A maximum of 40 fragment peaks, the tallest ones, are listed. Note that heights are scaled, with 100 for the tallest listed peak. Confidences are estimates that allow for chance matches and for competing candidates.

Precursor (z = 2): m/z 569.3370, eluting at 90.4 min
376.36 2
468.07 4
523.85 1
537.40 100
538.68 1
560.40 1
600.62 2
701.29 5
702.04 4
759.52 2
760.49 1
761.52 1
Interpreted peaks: none
Leading candidate: (tmt)-M(ox)VGFIIGR
Match probability: 0.60
Next best: none of these, 0.40
Observed mass: 1136.659 Da

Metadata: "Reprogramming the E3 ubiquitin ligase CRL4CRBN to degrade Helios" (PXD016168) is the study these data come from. The sample is from Homo sapiens. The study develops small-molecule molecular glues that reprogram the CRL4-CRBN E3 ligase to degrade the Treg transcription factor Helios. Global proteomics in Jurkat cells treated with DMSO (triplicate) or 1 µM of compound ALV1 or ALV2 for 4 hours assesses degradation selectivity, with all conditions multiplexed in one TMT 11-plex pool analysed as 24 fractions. Conditions of this sample: run type: fraction series; strain: Jurkat; material: cells; health: T-cell acute lymphoblastic leukemia cell line; time: 4 hours; tmt channels: vehicle (DMSO) x3, ALV1 1 µM, ALV2 1 µM; fraction: 8. Protease used: trypsin. Instrument = Orbitrap Fusion Lumos; fragmentation = CID. Expect fragment mass errors of up to 0.5 m/z.